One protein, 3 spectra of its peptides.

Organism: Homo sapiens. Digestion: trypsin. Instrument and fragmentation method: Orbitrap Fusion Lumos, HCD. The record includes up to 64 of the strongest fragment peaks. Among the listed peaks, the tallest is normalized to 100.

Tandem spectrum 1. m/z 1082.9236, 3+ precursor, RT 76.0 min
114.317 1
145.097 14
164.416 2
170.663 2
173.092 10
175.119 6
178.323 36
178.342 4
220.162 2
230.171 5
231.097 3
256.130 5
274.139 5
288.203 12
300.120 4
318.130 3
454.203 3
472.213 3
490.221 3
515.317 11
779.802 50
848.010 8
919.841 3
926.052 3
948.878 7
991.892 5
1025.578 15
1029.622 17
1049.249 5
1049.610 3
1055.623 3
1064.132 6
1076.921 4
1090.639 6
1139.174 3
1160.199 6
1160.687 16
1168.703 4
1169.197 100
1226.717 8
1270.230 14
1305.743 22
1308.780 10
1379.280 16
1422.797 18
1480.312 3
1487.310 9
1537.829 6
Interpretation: TATESFASDPILYRPVAVALDTK[+229.1629]GPEIR
Posterior probability: 0.99
Peak labels: a(2) = 145.097, b(2) = 173.092, y(1) = 175.119, whole tag = 230.171, internal-TE = 231.097, b(3)-18 = 256.130, b(3) = 274.139, y(2) = 288.203, internal-SDP = 300.120, internal-TES = 318.130, b(5)-18 = 472.213, b(5) = 490.221, y(7)(2+) = 515.317, y(14)(2+) = 848.010, y(15)(2+) = 926.052, y(7) = 1029.622, y(27)(3+) = 1049.249, y(17)-17(2+) = 1055.623, y(17)(2+) = 1064.132, parent-18(3+) = 1076.921, y(19)-18(2+) = 1160.199, y(19)-17(2+) = 1160.687, y(19)(2+) = 1169.197, y(20)(2+) = 1226.717, y(21)(2+) = 1270.230, y(22)(2+) = 1305.743, y(23)(2+) = 1379.280, y(24)(2+) = 1422.797, b(26)(2+) = 1480.312, y(25)(2+) = 1487.310, y(26)(2+) = 1537.829

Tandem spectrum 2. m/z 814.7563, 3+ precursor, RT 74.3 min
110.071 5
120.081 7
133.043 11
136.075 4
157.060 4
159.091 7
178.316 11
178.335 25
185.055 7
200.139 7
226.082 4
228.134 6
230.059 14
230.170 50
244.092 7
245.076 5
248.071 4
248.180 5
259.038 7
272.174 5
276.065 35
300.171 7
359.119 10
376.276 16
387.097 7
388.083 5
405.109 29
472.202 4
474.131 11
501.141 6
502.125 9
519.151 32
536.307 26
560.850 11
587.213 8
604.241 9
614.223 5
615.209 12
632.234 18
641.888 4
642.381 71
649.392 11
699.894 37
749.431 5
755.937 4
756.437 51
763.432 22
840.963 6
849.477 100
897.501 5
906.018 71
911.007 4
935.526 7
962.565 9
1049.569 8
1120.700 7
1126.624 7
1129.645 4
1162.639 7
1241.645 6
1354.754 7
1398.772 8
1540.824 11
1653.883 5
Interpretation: C[+57.0215]DENILWLDYK[+229.1629]NIC[+57.0215]K[+229.1629]
Posterior probability: 0.99
Peak labels: a(1) = 133.043, immonium Y = 136.075, immonium W = 159.091, internal-NI-28 = 200.139, internal-EN-18 = 226.082, internal-NI = 228.134, whole tag = 230.170, internal-EN = 244.092, internal-DE = 245.076, a(2) = 248.071, internal-LW-28 = 272.174, b(2) = 276.065, internal-LW = 300.171, internal-DEN = 359.119, y(1) = 376.276, b(3)-18 = 387.097, b(3) = 405.109, internal-DENI = 472.202, b(4)-18 = 501.141, b(4)-17 = 502.125, b(4) = 519.151, y(2) = 536.307, y(5)(2+) = 560.850, a(5) = 604.241, b(5)-18 = 614.223, b(5)-17 = 615.209, b(5) = 632.234, y(6)(2+) = 642.381, y(3) = 649.392, y(7)(2+) = 699.894, y(8)(2+) = 756.437, y(4) = 763.432, y(9)-17(2+) = 840.963, y(9)(2+) = 849.477, y(10)-17(2+) = 897.501, y(10)(2+) = 906.018, y(11)(2+) = 962.565, y(5) = 1120.700, y(7) = 1398.772

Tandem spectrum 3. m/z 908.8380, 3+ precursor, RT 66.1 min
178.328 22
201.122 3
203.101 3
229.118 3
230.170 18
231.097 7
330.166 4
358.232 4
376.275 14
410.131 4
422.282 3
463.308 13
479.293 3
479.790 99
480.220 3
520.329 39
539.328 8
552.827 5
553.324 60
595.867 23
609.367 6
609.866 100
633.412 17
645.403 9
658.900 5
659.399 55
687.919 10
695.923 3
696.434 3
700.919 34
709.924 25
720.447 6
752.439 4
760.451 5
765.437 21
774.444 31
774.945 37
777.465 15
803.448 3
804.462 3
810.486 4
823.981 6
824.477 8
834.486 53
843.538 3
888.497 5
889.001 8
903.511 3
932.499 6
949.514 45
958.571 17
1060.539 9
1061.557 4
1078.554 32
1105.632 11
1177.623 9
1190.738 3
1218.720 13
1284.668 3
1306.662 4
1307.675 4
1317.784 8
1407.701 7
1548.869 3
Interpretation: [+229.1629]-QK[+229.1629]GADFLVTEVEN[+0.9840]GGSLGSK[+229.1629]
Posterior probability: 0.99
Peak labels: internal-VT = 201.122, internal-TE-28 = 203.101, internal-EV = 229.118, whole tag = 230.170, internal-TE = 231.097, internal-VTE = 330.166, b(1) = 358.232, y(1) = 376.275, y(2) = 463.308, b(5)(2+) = 479.790, y(3) = 520.329, b(6)(2+) = 553.324, b(7)(2+) = 609.866, y(4) = 633.412, b(8)(2+) = 659.399, b(9)-18(2+) = 700.919, b(9)(2+) = 709.924, y(5) = 720.447, b(10)-18(2+) = 765.437, b(10)(2+) = 774.444, b(10)(2+) isotope = 774.945, y(6) = 777.465, b(11)(2+) = 823.981, b(11)(2+) isotope = 824.477, y(7) = 834.486, b(4) = 843.538, b(12)(2+) = 888.497, b(12)(2+) isotope = 889.001, y(8) = 949.514, b(5) = 958.571, y(9)-18 = 1060.539, y(9) = 1078.554, b(6) = 1105.632, y(10) = 1177.623, b(7) = 1218.720, y(11) = 1306.662, y(11) isotope = 1307.675, b(8) = 1317.784, y(12) = 1407.701

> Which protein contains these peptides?
Pyruvate kinase PKM (PKM, P14618).

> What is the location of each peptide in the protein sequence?
TATESFASDPILYRPVAVALDTKGPEIR (93-120), CDENILWLDYKNICK (152-166), QKGADFLVTEVENGGSLGSK (187-206).

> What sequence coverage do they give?
The coverage comes to 63 of 531 residues, or 12%.